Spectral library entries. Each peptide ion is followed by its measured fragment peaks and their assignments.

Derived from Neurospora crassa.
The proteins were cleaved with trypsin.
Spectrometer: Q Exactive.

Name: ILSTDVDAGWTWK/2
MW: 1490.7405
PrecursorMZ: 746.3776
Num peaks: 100
101.0710 108
102.0560 112
104.0540 184
110.0720 435
115.0870 105
116.0710 115
120.0810 961
129.1030 460 y1-H2O
130.0660 133
130.0870 168 y1-NH3
133.0430 94
136.0760 864
141.1030 132
143.0810 128
143.1180 227
147.1130 266 y1
158.0930 157
159.0770 71
159.0920 344 imm. W
159.1120 115
169.0970 213
171.0770 118
171.1130 197
175.1190 626
177.1030 343
183.1130 90
184.0740 93
185.0930 79
186.0880 178
186.1250 80
187.1080 155
189.0880 80
199.1080 92
199.1810 999 a2
200.1400 113
201.1240 172
202.0820 387
205.0980 213
214.1180 150
219.1140 91
221.1290 353
223.1080 151
226.1190 107
227.1020 187
227.1760 354 b2
228.1350 169
233.1650 141
240.1360 178
244.1080 82
249.1240 191
251.1030 253
251.1510 93
258.1450 122
259.1420 77
260.1420 88
274.1200 166
276.1670 93
286.1040 114
288.1370 84
288.2040 69
292.1300 143
316.1660 73 y2-NH3
320.1620 71
322.1390 219
330.1780 78
333.1930 210 y2
345.1570 69
347.2050 209
356.1480 84
356.1940 72
357.1790 69
373.2240 118
394.1610 75
434.2430 240 y3
446.2730 148
470.1900 77
541.2250 73
559.3000 382
609.3380 355
620.3170 77 y4
677.3470 150 y5
738.3790 185
748.3810 226 y6
818.3830 123
839.4240 337
841.4130 79
842.4060 133
843.4020 151
863.4070 175 y7
941.4750 109
942.4820 129
962.4720 70 y8
965.4510 258
970.4630 152
1071.5990 83
1077.4930 71 y9
1085.6219 218
1086.6090 100
1178.5500 115 y10
1265.5690 98 y11
ID confidence: secure

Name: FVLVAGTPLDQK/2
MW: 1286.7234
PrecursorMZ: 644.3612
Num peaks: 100
101.0710 128 imm. Q
102.0560 48
104.0530 42
110.0720 163
116.0710 49
117.1030 51
120.0810 664 imm. F
127.0510 37
128.0820 93
129.0660 89
129.1020 287 y1-H2O
130.0860 96 y1-NH3
131.0820 243
136.0760 162
141.1020 45
143.1180 54
146.0930 48
147.1130 96 y1
155.0820 37
158.0930 33
159.0770 576
159.0920 135
169.0980 42
171.1130 85
171.1490 200
172.0720 150
175.1190 374
183.1500 83
185.1650 280
197.1290 43
199.1450 107
204.1350 34
211.1450 50
212.1030 54
213.1240 384
213.1600 129
214.1540 41
216.0980 35
217.1340 140
219.1490 688 a2
226.1190 38
228.1350 336 internal VAG
239.1140 83
240.0980 123
240.1350 100
245.1290 121
247.1440 594 b2
257.1620 53 y2-H2O
258.1160 39
258.1450 999 y2-NH3
268.1300 85
275.1720 135 y2
285.1550 106
305.1600 82
311.1330 35
314.1720 40
318.1820 37
326.1710 164 internal PLD
327.2040 68
329.2180 49
354.1660 98
357.2140 119
360.2290 182 b3
373.2560 39
390.2000 97 y3
402.2140 424
416.2130 118
419.2410 429
425.1990 33
454.2270 53 internal PLDQ
457.2540 46
473.2500 41
490.2790 283
537.2680 48
561.3170 200
582.3290 42 y5-H2O
583.3150 34 y5-NH3
586.3700 49
600.3370 325 y5
609.3360 89
690.3580 795
715.4100 98
740.3970 46 y7-H2O
758.4020 51 y7
772.3990 49
803.4410 818
829.4440 209 y8
830.4310 47
859.4340 157
913.4800 34
914.4730 158
928.4990 76
931.5000 819
958.5190 41
959.5030 78
1002.4770 105
1003.5110 39
1029.5570 74
1030.5670 539
1041.5790 33
ID confidence: probable